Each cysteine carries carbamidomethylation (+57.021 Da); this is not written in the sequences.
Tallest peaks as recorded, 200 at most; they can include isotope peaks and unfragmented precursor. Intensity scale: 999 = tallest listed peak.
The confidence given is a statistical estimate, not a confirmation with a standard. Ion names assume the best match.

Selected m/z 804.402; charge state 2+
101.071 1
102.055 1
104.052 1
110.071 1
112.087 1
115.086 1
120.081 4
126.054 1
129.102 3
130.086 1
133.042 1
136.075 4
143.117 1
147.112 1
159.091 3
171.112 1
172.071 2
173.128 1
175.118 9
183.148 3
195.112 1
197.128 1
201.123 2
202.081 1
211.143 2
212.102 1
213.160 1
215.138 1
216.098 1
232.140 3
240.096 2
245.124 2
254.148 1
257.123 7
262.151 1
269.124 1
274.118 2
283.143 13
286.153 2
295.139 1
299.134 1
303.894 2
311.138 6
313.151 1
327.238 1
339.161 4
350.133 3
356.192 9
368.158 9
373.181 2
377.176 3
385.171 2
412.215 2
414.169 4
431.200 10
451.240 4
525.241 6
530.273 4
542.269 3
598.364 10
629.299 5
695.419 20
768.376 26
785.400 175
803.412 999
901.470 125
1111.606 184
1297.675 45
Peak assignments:
m/z 101.071: Q immonium
m/z 102.055: E immonium
m/z 112.087: R-NH3 immonium
m/z 120.081: F immonium
m/z 136.075: Y immonium
m/z 173.128: int LS-CO
m/z 175.118: y1+
m/z 183.148: int PI-CO
m/z 201.123: int LS
m/z 211.143: int PI
m/z 213.160: int VL
m/z 216.098: int SQ
m/z 283.143: a2+
m/z 295.139: int PSQ-H2O
m/z 311.138: b2+
m/z 313.151: int PSQ
m/z 350.133: int YGE
m/z 368.158: b3+
m/z 377.176: y3+
m/z 412.215: int PSQV
m/z 451.240: y8++
m/z 901.470: y8+
m/z 1111.606: y10+
m/z 1297.675: y12+
Peptide call: FYGEPIPSQVLSDR
Reliability: 90%
Modified residues: none
Chemical formula: C73H110N18O23
Backbone bonds with an ion: 6 of 13
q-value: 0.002
Protein: Proteasome subunit alpha type-3 (PPAR00522_LOCUS13805, A0A7S0YIX0)
Precursor neutral mass: 1606.789 Da

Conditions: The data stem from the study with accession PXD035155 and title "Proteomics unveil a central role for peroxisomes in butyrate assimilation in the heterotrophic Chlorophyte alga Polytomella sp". This one is from Polytomella sp. SAG 198.80. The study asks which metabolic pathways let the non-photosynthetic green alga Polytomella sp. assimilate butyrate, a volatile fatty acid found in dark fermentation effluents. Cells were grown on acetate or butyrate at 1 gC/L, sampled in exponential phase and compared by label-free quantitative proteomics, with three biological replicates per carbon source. Sample details: strain: SAG 198.80; material: cells; medium: HBP medium with butyrate (1 gC/L); time: exponential growth phase. The enzyme used for digestion was trypsin. The measurements were made on Q Exactive HF.